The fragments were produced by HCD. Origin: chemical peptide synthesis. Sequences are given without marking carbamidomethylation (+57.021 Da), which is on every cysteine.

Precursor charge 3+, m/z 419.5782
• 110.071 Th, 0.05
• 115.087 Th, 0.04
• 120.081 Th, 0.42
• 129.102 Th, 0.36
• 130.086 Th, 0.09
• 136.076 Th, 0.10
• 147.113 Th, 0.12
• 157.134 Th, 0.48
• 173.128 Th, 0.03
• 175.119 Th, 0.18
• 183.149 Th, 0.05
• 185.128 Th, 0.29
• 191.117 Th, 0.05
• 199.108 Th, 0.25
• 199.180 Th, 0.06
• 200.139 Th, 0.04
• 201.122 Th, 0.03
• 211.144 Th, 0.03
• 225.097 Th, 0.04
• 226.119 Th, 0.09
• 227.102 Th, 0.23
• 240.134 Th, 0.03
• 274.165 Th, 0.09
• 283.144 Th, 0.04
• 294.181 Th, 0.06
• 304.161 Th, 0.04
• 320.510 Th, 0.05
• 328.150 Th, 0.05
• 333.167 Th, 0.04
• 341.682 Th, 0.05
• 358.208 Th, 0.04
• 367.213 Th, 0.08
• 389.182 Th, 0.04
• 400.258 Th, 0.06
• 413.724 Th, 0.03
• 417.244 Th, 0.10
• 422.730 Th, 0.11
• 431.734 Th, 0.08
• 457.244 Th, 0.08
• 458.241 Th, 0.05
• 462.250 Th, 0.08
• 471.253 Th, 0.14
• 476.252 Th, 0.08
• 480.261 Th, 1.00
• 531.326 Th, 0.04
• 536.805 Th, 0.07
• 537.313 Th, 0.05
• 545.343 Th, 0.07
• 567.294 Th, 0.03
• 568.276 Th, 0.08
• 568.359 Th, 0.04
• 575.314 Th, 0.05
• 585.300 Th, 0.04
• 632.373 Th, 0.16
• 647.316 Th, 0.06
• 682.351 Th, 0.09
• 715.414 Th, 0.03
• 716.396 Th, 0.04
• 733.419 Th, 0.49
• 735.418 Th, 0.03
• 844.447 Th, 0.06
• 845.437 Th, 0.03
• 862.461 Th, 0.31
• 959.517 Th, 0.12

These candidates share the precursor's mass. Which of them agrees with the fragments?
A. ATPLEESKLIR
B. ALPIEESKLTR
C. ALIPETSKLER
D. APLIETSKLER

C, that is, ALIPETSKLER.

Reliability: 99%
Identified fragments:
157.13 → a2
175.12 → y1
183.15 → internal IP-CO
185.13 → b2
199.11 → internal PE-CO
211.14 → internal IP
227.10 → internal PE
304.16 → y2
320.51 → y8+++
328.15 → internal PET
358.21 → y6-H2O++
367.21 → y6++
417.24 → y3
422.73 → y7-H2O++
431.73 → y7++
471.25 → y8-H2O++
480.26 → y8++
536.81 → y9++
545.34 → y4
632.37 → y5
715.41 → y6-H2O
716.40 → y6-NH3
733.42 → y6
844.45 → y7-H2O
845.44 → y7-NH3
862.46 → y7
959.52 → y8